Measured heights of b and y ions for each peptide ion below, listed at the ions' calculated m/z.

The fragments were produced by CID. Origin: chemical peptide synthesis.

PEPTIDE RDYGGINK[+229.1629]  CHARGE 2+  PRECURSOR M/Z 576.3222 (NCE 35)
272.135	38	b2
330.716	3	y4^2
331.666	3	b6^2
359.226	3	y5^2
376.276	49	y1
435.199	8	b3
440.758	4	y6^2
490.319	37	y2
492.220	9	b4
498.272	11	y7^2
549.242	18	b5
603.403	10	y3
660.424	21	y4
662.326	12	b6
717.446	38	y5
776.369	28	b7
880.509	89	y6
995.536	100	y7

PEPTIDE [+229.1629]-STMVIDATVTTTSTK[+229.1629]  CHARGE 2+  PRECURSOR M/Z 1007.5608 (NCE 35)
317.202	4	b1
376.276	9	y1
418.250	12	b2
477.323	11	y2
549.290	37	b3
564.355	15	y3
648.359	50	b4
665.403	15	y4
733.419	3	y12^2
761.443	29	b5
766.451	18	y5
849.463	3	y14^2
867.498	47	y6
876.470	100	b6
947.507	25	b7
966.567	22	y7
1048.555	18	b8
1067.615	26	y8
1138.652	77	y9
1147.623	9	b9
1248.671	7	b10
1253.679	42	y10
1349.718	3	b11
1366.763	34	y11
1450.766	1	b12
1465.831	13	y12
1596.872	5	y13
1638.846	1	b14
1697.919	4	y14

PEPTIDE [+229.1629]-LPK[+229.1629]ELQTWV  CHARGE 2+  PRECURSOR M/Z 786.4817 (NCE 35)
304.166	2	y2
343.254	37	b1
405.213	1	y3
463.807	22	b4^2
520.349	19	b5^2
533.272	2	y4
566.832	2	y7^2
584.379	77	b6^2
615.358	4	y8^2
634.903	68	b7^2
727.942	100	b8^2
775.398	1	y6
797.565	3	b3
926.608	12	b4
1039.692	7	b5
1132.656	1	y7
1167.750	10	b6
1229.709	65	y8
1268.798	3	b7

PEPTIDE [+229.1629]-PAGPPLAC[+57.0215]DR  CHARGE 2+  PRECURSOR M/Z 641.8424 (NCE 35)
290.146	4	y2
327.223	2	b1
398.260	52	b2
414.705	4	y7^2
450.177	3	y3
455.282	69	b3
521.214	8	y4
552.334	7	b4
634.298	3	y5
731.350	13	y6
762.471	43	b6
828.403	65	y7
833.508	43	b7
885.425	100	y8
956.462	21	y9
993.539	12	b8
1108.566	84	b9